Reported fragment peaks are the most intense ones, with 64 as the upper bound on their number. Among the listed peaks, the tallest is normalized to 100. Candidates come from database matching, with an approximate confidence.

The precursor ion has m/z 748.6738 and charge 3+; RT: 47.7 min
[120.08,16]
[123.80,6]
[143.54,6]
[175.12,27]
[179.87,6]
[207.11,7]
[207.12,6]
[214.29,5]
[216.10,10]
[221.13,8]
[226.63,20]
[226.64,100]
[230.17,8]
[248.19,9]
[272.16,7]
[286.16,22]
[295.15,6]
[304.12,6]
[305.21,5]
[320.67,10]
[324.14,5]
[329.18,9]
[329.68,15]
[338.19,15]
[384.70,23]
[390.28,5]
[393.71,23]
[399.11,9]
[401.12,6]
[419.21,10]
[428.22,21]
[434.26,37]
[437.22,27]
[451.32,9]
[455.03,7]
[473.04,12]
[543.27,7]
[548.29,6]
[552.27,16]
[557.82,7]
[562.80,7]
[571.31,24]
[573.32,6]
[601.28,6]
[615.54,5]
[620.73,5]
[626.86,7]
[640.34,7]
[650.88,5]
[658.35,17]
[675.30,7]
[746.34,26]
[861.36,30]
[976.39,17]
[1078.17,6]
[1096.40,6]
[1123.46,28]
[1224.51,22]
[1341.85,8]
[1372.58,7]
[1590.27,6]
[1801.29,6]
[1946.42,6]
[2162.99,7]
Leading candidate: (tmtpro)-EHSQSFTFDDAQQEDR
Reliability: firm, 99%
Mods: a TMTpro tag on the N-terminus
Precursor error: -2.5 ppm
Explained intensity: 52%
Bonds covered: 12 of 15
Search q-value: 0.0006
Protein: Chaperone Ric-8A (Ric8a, Q3TIR3)
Location: 28-43
Precursor neutral mass: 2243.000 Da
Explained peaks:
[120.08,16] = Imm-F
[123.80,6] = ?
[143.54,6] = ?
[175.12,27] = y1
[179.87,6] = ?
[207.11,7] = ?
[207.12,6] = ?
[214.29,5] = ?
[216.10,10] = SQ internal
[221.13,8] = ?
[226.63,20] = ?
[226.64,100] = ?
[230.17,8] = ?
[248.19,9] = ?
[272.16,7] = ?
[286.16,22] = b2^2+
[295.15,6] = ?
[304.12,6] = ?
[305.21,5] = cleaved tag
[320.67,10] = b3-H2O^2+
[324.14,5] = ?
[329.18,9] = ?
[329.68,15] = b3^2+
[338.19,15] = ?
[384.70,23] = b4-H2O^2+
[390.28,5] = ?
[393.71,23] = b4^2+
[399.11,9] = ?
[401.12,6] = ?
[419.21,10] = ?
[428.22,21] = b5-H2O^2+
[434.26,37] = b1
[437.22,27] = b5^2+
[451.32,9] = ?
[455.03,7] = ?
[473.04,12] = ?
[543.27,7] = ?
[548.29,6] = ?
[552.27,16] = b7-H2O^2+
[557.82,7] = ?
[562.80,7] = ?
[571.31,24] = b2
[573.32,6] = ?
[601.28,6] = ?
[615.54,5] = ?
[620.73,5] = ?
[626.86,7] = ?
[640.34,7] = b3-H2O
[650.88,5] = ?
[658.35,17] = b3
[675.30,7] = y5
[746.34,26] = y6
[861.36,30] = y7
[976.39,17] = y8
[1078.17,6] = ?
[1096.40,6] = ?
[1123.46,28] = y9
[1224.51,22] = y10
[1341.85,8] = ?
[1372.58,7] = ?
[1590.27,6] = ?
[1801.29,6] = ?
[1946.42,6] = ?
[2162.99,7] = ?

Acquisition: The sample was prepared from Mus musculus. Sample details: material: tibialis anterior muscle; fraction: 30. Protease for the digest: trypsin. The instrument was Orbitrap Exploris 480, and the fragmentation method was HCD.